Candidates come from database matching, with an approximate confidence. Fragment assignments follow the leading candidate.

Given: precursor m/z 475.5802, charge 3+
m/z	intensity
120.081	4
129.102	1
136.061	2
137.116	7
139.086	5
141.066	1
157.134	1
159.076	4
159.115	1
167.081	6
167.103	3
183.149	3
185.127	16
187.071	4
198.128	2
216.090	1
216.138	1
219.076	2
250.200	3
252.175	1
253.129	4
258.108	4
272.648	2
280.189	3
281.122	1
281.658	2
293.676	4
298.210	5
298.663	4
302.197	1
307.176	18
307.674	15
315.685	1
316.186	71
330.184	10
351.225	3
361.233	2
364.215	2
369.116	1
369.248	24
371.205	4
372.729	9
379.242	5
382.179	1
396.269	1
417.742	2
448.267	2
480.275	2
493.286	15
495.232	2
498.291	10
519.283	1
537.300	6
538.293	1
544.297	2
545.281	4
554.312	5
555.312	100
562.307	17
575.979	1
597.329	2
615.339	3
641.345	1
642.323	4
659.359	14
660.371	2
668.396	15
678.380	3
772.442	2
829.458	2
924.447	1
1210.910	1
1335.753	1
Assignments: 159.076 [internal GE-CO]; 185.127 [y1]; 187.071 [internal GE]; 250.200 [b2]; 258.108 [internal GEA]; 281.658 [b5-H3PO4++]; 298.210 [y2]; 330.184 [b6-H3PO4++]; 361.233 [b3-H2O]; 369.248 [y3]; 379.242 [b3]; 417.742 [y8-H3PO4++]; 480.275 [y4-H2O]; 493.286 [b4]; 498.291 [y4]; 537.300 [y5-H2O]; 555.312 [y5]; 562.307 [b5-H3PO4]; 659.359 [b6-H3PO4]; 660.371 [b6-H3PO4 M+1]; 668.396 [y6]; 772.442 [b7-H3PO4]; 829.458 [b8-H3PO4]
Suggested sequence: K(+8.01)LENS(+79.97)PLGEALR(+10.01) [0.99]
PTMs: a heavy SILAC label on K1, phosphorylation on S5 and a heavy SILAC label on R12
Intensity explained: 54%
Bond coverage: 9 of 11
Order not shown by the fragments: K1-L2, S5-P6

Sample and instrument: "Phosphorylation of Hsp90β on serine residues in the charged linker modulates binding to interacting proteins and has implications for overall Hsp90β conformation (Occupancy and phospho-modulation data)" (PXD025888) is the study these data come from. Species: Homo sapiens. Analysis was carried out on Orbitrap Fusion.